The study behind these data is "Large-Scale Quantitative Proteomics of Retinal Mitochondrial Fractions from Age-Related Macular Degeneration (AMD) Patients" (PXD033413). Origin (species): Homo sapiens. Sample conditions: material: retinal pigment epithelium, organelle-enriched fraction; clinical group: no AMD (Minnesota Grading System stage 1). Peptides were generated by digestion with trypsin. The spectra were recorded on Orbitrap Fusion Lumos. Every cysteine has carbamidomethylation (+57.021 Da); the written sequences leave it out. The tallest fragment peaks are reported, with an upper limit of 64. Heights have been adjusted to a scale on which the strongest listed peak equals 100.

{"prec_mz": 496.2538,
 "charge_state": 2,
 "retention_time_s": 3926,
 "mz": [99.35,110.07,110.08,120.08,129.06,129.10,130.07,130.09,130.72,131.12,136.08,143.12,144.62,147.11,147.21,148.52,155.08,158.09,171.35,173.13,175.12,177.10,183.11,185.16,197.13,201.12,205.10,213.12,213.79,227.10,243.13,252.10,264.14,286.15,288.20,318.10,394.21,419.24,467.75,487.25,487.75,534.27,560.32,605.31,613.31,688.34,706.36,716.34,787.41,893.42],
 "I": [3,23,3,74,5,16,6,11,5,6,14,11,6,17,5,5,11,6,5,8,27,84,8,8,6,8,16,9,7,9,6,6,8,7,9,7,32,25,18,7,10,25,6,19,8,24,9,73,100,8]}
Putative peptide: GFVT[Dehydrated]ADMIR [85%]
Elemental formula: C44H70N12O12S
Calculated mass: 990.4957 Da
Error: -2.7 ppm
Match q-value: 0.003
Protein match: NADH-cytochrome b5 reductase 1 (CYB5R1, Q9UHQ9)
Precursor neutral mass: 990.493 Da
Order not shown by the fragments: none
Labelled peaks: y1 175.12; y2 288.20; y3 419.24; y4 534.27; y5 605.31; y6 688.34; y7 787.41; y7²⁺ 394.21; y8²⁺ 467.75; b2 205.10; y1-NH3 158.09; a2 177.10; precursor-H2O²⁺ 487.25; internal-T[Dehydrated]A 155.08; internal-VT[Dehydrated] 183.11; immonium F 120.08